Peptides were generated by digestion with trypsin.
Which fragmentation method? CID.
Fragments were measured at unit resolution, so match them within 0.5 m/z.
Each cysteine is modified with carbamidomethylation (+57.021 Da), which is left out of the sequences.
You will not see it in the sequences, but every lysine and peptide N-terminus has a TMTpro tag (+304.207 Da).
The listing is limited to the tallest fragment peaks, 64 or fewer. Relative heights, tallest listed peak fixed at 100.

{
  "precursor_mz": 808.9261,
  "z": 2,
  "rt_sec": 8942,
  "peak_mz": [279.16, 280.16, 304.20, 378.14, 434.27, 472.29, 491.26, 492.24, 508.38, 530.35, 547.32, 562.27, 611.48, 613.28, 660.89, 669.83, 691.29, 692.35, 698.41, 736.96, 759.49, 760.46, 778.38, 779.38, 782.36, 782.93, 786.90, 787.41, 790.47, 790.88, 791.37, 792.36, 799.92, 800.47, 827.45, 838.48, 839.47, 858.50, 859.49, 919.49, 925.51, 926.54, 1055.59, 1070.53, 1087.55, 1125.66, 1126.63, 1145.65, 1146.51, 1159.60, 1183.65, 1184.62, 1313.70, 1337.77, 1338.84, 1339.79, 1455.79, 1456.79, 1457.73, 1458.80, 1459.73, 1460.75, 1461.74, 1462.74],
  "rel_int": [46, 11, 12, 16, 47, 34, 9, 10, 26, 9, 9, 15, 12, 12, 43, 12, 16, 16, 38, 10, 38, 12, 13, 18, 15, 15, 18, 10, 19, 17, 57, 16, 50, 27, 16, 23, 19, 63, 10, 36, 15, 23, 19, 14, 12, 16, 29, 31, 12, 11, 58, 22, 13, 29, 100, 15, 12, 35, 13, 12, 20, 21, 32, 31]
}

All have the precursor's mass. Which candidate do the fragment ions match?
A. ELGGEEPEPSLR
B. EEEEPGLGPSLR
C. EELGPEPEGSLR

It's A: ELGGEEPEPSLR.

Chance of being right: 98%
Ions assigned:
434.27  b1+
472.29  y4+
547.32  b2+
698.41  y6+
790.47  b5+
799.92  parent-H2O++
827.45  y7+
919.49  b6+
1070.53  y10+
1145.65  b8+
1146.51  b8+ iso1
1183.65  y11+
1184.62  y11+ iso1